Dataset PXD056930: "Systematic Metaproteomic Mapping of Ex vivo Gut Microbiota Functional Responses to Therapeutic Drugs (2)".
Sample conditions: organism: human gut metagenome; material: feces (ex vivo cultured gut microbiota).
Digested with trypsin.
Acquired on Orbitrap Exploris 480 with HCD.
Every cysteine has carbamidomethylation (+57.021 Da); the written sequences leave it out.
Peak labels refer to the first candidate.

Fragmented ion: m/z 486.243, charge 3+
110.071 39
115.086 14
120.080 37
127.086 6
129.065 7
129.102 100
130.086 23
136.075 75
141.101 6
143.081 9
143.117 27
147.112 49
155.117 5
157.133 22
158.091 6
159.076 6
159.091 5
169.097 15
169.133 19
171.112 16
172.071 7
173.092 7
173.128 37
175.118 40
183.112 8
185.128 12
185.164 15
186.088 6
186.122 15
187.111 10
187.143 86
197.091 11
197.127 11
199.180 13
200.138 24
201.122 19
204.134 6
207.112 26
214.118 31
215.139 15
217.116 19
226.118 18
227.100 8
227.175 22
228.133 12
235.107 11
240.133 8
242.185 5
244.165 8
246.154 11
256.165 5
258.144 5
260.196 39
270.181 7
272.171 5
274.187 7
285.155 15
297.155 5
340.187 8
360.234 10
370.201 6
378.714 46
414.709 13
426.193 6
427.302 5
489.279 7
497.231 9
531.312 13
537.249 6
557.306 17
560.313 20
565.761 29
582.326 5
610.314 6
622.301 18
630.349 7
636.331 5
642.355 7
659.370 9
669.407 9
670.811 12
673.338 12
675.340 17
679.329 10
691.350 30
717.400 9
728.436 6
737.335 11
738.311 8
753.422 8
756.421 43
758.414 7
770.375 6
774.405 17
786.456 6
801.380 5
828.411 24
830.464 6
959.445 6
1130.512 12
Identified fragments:
175.12 y1 +R
360.23 y3 +GK
489.28 y4 +E
560.31 y5 +A
691.35 y6 +M
828.41 y7 +H
414.71 y7 2+
959.45 y8 +M
537.25 y9 2+ +N
1130.51 y10 +G
565.76 y10 2+
622.30 y11 2+ +I
679.33 y12 2+ +N
214.12 b2 +VN
158.09 y1-NH3
673.34 y6-H2O
670.81 y12-NH3 2+
197.09 b2-NH3
186.12 a2
285.16 internal NIG
110.07 imm. H
Peptide candidates:
1. VNIGNMHMAEGKR | near certain
Elemental formula: C59H101N21O18S2
Matched intensity: 23%
Bond coverage: 11 of 12
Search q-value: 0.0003
Measured neutral mass: 1455.707 Da
Residues the ladder does not order: G11-K12